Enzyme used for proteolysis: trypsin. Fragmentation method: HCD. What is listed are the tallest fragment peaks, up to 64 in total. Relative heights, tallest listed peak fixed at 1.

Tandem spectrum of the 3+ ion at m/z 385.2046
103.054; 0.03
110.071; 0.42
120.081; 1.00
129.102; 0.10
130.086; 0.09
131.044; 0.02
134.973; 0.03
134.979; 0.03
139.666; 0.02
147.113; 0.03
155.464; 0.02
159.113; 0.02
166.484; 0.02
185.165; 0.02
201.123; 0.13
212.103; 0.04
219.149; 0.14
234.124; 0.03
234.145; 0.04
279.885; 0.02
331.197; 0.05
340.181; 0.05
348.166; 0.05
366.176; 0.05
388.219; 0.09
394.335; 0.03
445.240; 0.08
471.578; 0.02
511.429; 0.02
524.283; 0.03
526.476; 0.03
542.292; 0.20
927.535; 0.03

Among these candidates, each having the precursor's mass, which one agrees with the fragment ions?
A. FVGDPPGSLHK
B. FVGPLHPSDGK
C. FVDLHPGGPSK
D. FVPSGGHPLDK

It is C, FVDLHPGGPSK.

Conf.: 99%
Explained peaks: imm H (110.07) | imm F (120.08) | y1-H2O+ (129.10) | y1-NH3+ (130.09) | y1+ (147.11) | int. PGG (212.10) | a2+ (219.15) | y2+ (234.15) | y3+ (331.20) | y7++ (340.18) | int. DLH (366.18) | y4+ (388.22) | y5+ (445.24) | y6-H2O+ (524.28) | y6+ (542.29)